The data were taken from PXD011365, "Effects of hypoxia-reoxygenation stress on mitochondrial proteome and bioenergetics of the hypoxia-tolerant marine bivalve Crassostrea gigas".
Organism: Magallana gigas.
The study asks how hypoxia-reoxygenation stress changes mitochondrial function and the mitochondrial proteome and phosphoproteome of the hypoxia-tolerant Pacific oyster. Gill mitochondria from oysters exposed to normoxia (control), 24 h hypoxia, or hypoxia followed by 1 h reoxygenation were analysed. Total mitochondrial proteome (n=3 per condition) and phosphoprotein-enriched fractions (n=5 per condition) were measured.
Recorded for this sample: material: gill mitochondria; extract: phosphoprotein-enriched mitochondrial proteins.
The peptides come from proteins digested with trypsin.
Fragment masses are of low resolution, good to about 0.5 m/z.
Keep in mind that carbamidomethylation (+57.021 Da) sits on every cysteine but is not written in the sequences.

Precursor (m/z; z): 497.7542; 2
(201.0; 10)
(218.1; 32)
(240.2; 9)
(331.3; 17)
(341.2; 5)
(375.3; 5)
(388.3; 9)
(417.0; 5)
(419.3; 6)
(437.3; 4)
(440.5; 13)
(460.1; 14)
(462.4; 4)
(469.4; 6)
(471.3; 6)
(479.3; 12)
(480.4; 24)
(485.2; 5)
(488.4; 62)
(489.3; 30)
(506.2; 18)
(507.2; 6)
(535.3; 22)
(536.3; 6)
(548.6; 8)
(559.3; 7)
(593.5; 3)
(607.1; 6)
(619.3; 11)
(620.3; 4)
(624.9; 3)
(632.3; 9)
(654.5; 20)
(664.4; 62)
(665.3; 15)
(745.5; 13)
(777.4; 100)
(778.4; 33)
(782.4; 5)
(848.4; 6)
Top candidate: GCLEFGLAK
Certainty: near certain, 99%
Mods: only the fixed ones
Mass error: -1.5 ppm
Share of listed intensity explained: 63%
Labelled peaks:
201.0	y(2)-NH3 or b(2)-NH3
218.1	b(2) or y(2)
331.3	y(3) or b(3)
388.3	y(4)
460.1	b(4)
469.4	y(8)²⁺
488.4	prec-H2O²⁺
535.3	y(5)
536.3	y(5) 13C
607.1	b(5)
664.4	y(6)
665.3	y(6) 13C
777.4	y(7)
778.4	y(7) 13C
848.4	b(8)